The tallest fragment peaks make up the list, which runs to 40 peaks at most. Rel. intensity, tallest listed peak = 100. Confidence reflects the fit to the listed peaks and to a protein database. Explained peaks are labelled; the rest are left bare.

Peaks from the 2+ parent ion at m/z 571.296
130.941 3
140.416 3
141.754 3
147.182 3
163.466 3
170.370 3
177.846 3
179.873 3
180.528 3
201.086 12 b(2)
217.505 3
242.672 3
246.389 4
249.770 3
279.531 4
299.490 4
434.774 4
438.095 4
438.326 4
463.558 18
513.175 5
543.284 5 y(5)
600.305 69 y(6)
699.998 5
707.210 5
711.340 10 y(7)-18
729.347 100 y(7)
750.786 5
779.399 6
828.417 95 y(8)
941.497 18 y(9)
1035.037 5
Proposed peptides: {"EAIVEGPNGQK": 0.99}
PTMs: none | Chemical formula: C48H80N14O18 | Calculated mass: 1140.5775 Da | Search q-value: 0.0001 | Precursor neutral mass: 1140.577 Da

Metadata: The sample derives from Arabidopsis thaliana. The proteins were cleaved with trypsin. The data come from Q Exactive. Charge deconvolution was applied to those fragments whose charge was readable.